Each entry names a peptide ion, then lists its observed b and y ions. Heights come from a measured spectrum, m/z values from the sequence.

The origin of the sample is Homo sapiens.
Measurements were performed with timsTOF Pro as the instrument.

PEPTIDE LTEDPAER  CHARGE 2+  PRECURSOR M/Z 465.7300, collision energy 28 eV
215.139	73 = b2
375.199	39 = y3
472.251	97 = y4
587.278	32 = y5
627.298	34 = b6
716.321	100 = y6
756.341	55 = b7
817.369	77 = y7

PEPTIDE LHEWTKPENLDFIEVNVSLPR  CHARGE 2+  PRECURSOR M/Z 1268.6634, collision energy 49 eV
251.150	67 = b2
380.193	39 = b3
385.256	42 = y3
566.272	33 = b4
667.320	40 = b5
685.399	51 = y6
784.468	39 = y7
795.415	100 = b6
892.468	13 = b7
913.510	31 = y8
1021.510	51 = b8
1026.594	46 = y9
1173.663	29 = y10
1248.637	13 = b10
1288.690	11 = y11
1363.664	35 = b11

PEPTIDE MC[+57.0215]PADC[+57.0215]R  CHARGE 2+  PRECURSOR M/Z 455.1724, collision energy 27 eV
335.150	27 = y2
450.177	32 = y3
521.214	38 = y4
618.266	100 = y5
778.297	73 = y6

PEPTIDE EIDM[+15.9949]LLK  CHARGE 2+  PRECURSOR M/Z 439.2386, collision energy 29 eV
260.197	34 = y2
358.161	42 = b3
373.281	58 = y3
520.316	56 = y4
635.343	100 = y5

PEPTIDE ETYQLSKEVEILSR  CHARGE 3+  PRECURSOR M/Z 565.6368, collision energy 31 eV
487.287	100 = y8++
490.240	91 = b8++
522.219	32 = b4
587.346	70 = y10++
635.304	66 = b5
783.430	65 = y13++
979.473	59 = b8